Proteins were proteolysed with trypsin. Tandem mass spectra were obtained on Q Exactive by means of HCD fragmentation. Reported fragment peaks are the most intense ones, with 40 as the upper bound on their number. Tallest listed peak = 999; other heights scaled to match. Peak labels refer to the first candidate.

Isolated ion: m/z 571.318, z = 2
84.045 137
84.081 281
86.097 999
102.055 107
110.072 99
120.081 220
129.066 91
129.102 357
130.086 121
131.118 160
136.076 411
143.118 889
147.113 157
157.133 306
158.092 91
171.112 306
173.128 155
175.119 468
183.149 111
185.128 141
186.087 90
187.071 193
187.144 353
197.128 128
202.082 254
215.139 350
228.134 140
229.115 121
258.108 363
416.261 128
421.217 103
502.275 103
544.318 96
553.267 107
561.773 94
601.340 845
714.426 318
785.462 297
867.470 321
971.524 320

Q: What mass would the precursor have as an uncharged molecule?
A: 1140.621 Da, i.e. (m/z − 1.00728) × 2.

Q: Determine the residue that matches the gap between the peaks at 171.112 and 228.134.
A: Gap 57.022: glycine (G), residue mass 57.021.

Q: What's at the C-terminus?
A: R, arginine.

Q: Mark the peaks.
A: 84.045 = Imm-E-H2O; 86.097 = Imm-L/I; 102.055 = Imm-E; 143.118 = a2; 157.133 = internal-AI-CO; 158.092 = y1-NH3; 171.112 = b2; 175.119 = y1; 185.128 = internal-AI; 186.087 = internal-GQ; 187.071 = internal-GE; 228.134 = b3; 258.108 = internal-GEA; 416.261 = y4; 544.318 = y5; 601.340 = y6; 714.426 = y7; 785.462 = y8; 971.524 = y10

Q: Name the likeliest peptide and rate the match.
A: AVGEAIGQGLAR, 99%

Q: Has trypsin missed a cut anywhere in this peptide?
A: The peptide contains none.

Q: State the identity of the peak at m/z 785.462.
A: It is y8 at m/z 785.462: the last 8 residues (AIGQGLAR), charge 1+.